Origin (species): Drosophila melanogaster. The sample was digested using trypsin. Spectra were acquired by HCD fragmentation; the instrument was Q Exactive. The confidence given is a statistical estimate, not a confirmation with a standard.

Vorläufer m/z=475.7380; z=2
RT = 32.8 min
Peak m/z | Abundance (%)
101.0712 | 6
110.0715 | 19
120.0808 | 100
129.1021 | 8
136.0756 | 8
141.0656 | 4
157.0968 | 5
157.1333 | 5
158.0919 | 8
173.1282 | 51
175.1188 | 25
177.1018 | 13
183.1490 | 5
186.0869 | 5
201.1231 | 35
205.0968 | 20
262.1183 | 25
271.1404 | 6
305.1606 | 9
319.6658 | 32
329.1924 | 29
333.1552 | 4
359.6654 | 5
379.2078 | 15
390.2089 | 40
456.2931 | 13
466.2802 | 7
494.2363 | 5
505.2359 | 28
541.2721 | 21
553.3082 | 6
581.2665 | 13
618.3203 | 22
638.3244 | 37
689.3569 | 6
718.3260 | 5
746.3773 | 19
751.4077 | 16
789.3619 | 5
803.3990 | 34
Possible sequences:
* FGGALDGSAR, 99%
Monoisotopic mass: 949.4617 Da
Precursor mass error: -0.3 ppm
Explained intensity: 50%
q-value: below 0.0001
Order not shown by the fragments: G7-A9
Annotation: 175.12 [y1]; 390.21 [y4]; 505.24 [y5]; 618.32 [y6]; 689.36 [y7]; 746.38 [y8]; 803.40 [y9]; 205.10 [b2]; 262.12 [b3]; 333.16 [b4]; 158.09 [y1-NH3]; 177.10 [a2]; 305.16 [a4]; 186.09 [int GGA]; 120.08 [immonium F]